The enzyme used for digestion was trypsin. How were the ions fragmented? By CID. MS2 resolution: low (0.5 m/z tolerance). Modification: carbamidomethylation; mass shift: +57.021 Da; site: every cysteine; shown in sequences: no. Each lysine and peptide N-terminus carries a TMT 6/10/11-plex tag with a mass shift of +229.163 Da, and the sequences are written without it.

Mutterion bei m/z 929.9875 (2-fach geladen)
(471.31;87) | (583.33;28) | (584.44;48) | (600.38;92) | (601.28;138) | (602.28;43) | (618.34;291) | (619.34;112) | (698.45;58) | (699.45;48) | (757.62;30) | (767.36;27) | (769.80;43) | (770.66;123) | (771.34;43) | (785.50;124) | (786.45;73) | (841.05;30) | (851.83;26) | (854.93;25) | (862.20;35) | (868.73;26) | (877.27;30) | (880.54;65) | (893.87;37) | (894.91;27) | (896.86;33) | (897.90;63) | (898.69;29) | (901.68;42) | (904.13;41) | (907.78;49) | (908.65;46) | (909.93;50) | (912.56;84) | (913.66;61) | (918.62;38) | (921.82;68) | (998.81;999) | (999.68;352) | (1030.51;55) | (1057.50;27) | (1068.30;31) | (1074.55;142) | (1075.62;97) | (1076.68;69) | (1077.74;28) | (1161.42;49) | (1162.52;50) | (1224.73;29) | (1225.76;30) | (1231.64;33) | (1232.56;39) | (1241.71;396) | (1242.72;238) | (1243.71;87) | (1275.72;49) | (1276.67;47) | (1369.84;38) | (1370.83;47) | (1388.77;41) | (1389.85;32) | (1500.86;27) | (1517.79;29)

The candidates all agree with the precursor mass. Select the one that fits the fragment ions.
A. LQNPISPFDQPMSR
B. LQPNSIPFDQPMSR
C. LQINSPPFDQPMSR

LQINSPPFDQPMSR, option C. Per candidate, the matched b and y ions number 6 for A, 7 for B and 12 for C.

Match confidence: 0.99
Interpreted peaks: 618.34 (y5), 880.54 (y7), 1074.55 (y9), 1275.72 (y11), 1388.77 (y12), 471.31 (b2), 584.44 (b3), 698.45 (b4), 785.50 (b5), 1241.71 (b9), 1369.84 (b10), 600.38 (y5-H2O), 601.28 (y5-NH3), 1057.50 (y9-NH3), 1224.73 (b9-NH3), 602.28 (y5-NH3 13C), 619.34 (y5 13C), 786.45 (b5 13C), 1075.62 (y9 13C), 1242.72 (b9 13C), 1276.67 (y11 13C), 1389.85 (y12 13C)